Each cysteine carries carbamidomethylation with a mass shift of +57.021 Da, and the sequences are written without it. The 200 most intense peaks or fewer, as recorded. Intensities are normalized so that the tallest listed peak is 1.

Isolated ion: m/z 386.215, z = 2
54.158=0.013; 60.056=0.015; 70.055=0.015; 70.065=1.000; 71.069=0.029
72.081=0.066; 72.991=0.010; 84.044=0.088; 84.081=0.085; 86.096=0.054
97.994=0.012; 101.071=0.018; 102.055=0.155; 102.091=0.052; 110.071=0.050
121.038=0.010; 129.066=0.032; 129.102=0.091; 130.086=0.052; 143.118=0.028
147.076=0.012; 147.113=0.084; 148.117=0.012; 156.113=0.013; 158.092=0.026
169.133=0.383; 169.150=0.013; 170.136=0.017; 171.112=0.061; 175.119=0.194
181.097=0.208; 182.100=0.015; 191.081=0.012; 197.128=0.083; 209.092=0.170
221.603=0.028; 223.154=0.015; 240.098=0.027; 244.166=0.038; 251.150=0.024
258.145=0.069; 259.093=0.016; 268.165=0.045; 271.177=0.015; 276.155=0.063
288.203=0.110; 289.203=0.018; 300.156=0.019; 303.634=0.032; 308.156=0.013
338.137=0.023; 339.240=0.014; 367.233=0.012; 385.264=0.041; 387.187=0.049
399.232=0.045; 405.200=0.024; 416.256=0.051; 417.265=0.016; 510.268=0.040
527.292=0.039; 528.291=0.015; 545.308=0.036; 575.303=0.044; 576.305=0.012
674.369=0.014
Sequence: PVAVEEK
Assignment confidence: almost certain
Modified residues: none; Calculated mass: 770.4174 Da; Cleavages seen: 6 of 6; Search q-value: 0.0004; Residues whose order the peaks leave open: none
Fragment annotation:
  147.113 y1
  276.155 y2
  405.200 y3
  575.303 y5
  674.369 y6
  197.128 b2
  268.165 b3
  367.233 b4
  129.102 y1-H2O
  130.086 y1-NH3
  258.145 y2-H2O
  387.187 y3-H2O
  169.133 a2
  339.240 a4
  143.118 VA-CO internal
  171.112 VA internal
  259.093 EE internal
  300.156 AVE internal
  70.065 P immonium
  72.081 V immonium
  84.044 E-H2O immonium
  84.081 K-NH3 immonium
  102.055 E immonium
  71.069 P immonium 13C
  148.117 y1 13C
  170.136 a2 13C
  576.305 y5 13C

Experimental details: The study covers Caenorhabditis elegans and Homo sapiens. The protease here was trypsin. How were the spectra acquired? On Q Exactive HF, using HCD.